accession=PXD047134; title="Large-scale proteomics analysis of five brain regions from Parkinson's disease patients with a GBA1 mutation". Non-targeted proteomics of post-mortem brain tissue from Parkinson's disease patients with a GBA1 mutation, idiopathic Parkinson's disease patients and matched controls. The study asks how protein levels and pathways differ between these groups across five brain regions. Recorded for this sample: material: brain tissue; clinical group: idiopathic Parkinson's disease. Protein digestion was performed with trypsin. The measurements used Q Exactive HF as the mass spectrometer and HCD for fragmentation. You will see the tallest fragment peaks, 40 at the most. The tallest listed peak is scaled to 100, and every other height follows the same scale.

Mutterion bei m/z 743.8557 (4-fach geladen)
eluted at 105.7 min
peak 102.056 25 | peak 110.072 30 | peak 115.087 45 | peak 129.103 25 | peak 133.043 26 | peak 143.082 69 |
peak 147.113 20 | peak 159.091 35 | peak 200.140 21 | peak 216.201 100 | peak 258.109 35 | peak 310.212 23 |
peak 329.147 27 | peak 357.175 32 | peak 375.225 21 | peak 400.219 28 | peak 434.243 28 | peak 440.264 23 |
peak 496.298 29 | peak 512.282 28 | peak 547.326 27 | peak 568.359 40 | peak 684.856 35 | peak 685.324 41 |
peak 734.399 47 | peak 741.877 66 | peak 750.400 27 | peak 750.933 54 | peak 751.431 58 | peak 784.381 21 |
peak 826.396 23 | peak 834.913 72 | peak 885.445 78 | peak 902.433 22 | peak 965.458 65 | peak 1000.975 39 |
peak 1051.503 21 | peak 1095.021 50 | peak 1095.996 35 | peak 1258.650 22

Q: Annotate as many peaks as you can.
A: y1 at 147.113; y3 at 375.225; y4 at 512.282; y12 2+ at 684.856; y13 2+ at 741.877; y14 2+ at 834.913; y15 2+ at 885.445; y16 2+ at 965.458; y17 2+ at 1000.975; y18 2+ at 1051.503; y19 2+ at 1095.021; b2 at 143.082; b4 at 329.147; b7 at 685.324; b8 at 784.381; y1-H2O at 129.103; y14-NH3 2+ at 826.396; a2 at 115.087; int QE at 258.109; int VQE at 357.175; imm E at 102.056; imm H at 110.072; imm C(cam) at 133.043; imm W at 159.091

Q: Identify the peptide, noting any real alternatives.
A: AAEGVQEVSTAC[Carbamidomethyl]TWNGRPC[Carbamidomethyl]SLSVHIDK
Match confidence: 99%

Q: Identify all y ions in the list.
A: y1, y3, y4, y12, y13, y14, y15, y16, y17, y18 and y19.

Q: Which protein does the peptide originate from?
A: Alpha-1-syntrophin (SNTA1, Q13424), residues 403 to 429.